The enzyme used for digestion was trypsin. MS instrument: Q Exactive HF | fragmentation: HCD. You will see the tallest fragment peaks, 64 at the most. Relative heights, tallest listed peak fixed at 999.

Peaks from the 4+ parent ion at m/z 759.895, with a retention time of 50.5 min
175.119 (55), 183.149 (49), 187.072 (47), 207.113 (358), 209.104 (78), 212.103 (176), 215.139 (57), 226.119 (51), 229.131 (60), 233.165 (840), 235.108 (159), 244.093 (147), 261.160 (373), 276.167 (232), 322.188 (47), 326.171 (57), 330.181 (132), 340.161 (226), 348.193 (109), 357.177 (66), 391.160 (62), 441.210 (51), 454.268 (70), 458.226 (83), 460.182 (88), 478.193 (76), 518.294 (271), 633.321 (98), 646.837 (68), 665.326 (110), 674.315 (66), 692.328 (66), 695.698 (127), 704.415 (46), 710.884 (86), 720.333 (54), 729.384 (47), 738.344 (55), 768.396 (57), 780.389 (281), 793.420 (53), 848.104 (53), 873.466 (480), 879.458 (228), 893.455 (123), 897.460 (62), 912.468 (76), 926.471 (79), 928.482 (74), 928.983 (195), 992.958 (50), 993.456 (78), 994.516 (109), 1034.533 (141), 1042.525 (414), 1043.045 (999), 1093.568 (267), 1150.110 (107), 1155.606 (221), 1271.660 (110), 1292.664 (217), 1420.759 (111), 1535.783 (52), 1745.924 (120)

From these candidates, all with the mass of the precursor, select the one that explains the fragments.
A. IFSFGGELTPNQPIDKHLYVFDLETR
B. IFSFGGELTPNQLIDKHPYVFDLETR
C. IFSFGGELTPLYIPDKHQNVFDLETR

A
Looking at matched b and y ions, we get 27 for A, 20 for B and 17 for C.

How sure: firm
Peak labels:
| m/z | ion |
|---|---|
| 1043.045 | y17²⁺ |
| 233.165 | a2 |
| 873.466 | y14²⁺ |
| 1042.525 | y8 |
| 261.160 | b2 |
| 207.113 | int FS-CO |
| 780.389 | y6 |
| 518.294 | y4 |
| 1093.568 | y18²⁺ |
| 276.167 | y2 |
| 879.458 | y7 |
| 340.161 | int PNQ |
| 1155.606 | y9 |
| 1292.664 | y10 |
| 928.983 | y15-NH3²⁺ |
| 212.103 | int PN |
| 235.108 | int FS |
| 244.093 | int GGE |
| 1034.533 | y17-NH3²⁺ |
| 330.181 | b3-H2O |
| 695.698 | y17³⁺ |
| 1745.924 | y14 |
| 1420.759 | y11 |
| 1271.660 | y22²⁺ |
| 665.326 | int PNQPID |
| 994.516 | y16²⁺ |
| 348.193 | b3 |
| 1150.110 | y19²⁺ |
| 633.321 | y5 |
| 710.884 | y11²⁺ |
| 928.482 | y15-H2O²⁺ |
| 454.268 | int PIDK |
| 646.837 | y10²⁺ |
| 357.177 | int GGEL |
| 391.160 | int FGGE |
| 768.396 | y12²⁺ |
| 326.171 | int PID |
| 215.139 | int LT |
| 175.119 | y1 |
| 738.344 | b7 |
| 720.333 | b7-H2O |
| 848.104 | y22³⁺ |
| 1535.783 | y12 |
| 226.119 | int QP |
| 441.210 | int TPNQ |
| 729.384 | y18³⁺ |
| 187.072 | int GE |